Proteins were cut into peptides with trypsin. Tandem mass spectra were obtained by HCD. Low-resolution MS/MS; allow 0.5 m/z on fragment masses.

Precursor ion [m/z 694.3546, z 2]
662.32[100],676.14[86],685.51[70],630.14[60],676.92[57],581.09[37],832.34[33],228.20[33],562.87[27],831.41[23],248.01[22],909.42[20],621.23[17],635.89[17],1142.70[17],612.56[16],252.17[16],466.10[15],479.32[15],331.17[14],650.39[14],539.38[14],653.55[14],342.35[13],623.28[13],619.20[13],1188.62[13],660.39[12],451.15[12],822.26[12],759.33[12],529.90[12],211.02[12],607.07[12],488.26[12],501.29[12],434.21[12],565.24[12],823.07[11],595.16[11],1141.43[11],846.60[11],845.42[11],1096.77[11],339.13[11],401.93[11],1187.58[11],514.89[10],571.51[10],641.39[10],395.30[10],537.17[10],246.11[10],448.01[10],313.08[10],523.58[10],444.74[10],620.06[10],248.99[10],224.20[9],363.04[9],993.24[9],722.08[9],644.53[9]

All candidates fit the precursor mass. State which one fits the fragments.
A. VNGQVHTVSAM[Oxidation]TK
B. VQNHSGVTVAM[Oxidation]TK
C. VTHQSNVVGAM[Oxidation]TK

(B)
b and y ions with a match: 6 for A, 17 for B and 8 for C.

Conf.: near certain
Assigned peaks: y2 248.01, y3 395.30, y4 466.10, y5 565.24, y8 822.26, y9 909.42, y11^2+ 581.09, b2 228.20, b3 342.35, b4 479.32, b6 623.28, b2-17 211.02, a4 451.15, p-18^2+ 685.51